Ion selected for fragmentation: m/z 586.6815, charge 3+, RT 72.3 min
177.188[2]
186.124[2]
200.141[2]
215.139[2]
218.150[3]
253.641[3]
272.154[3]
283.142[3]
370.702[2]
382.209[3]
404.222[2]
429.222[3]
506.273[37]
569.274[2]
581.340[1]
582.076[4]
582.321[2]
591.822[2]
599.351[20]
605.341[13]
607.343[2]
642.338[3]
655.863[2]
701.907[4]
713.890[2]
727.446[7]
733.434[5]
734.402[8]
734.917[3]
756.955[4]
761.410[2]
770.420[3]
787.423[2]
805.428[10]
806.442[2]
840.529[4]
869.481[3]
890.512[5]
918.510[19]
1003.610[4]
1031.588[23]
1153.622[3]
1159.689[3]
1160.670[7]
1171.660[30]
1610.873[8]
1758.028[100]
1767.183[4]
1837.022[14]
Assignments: y2 at 218.150, y6 at 599.351, y7 at 727.446, y8 at 840.529, b7 at 805.428, b8 at 918.510, b9 at 1031.588, b10 at 1159.689, y2-H2O at 200.141, y6-NH3 at 582.321, a8 at 890.512, parent at 1758.028, internal PNA at 283.142, internal PNAV at 382.209
Call: AIERTFSIIKPNAVAK (90%)
Modified residues: none | Molecular formula: C80H136N22O22 | Intensity explained: 51% | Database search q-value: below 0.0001 | Precursor neutral mass: 1757.023 Da | Stretches of unproven order: A1-S7, P11-V14, A15-K16

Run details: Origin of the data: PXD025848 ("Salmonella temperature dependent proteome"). Sample species: Salmonella enterica subsp. enterica serovar Typhimurium str. 14028S. The sample: strain: 14028s (NCTC 12023); genotype: wild type; material: whole cell lysate; treatment: growth temperature 20 °C; medium: LB medium. The digestion used trypsin. Instrument used: Q Exactive.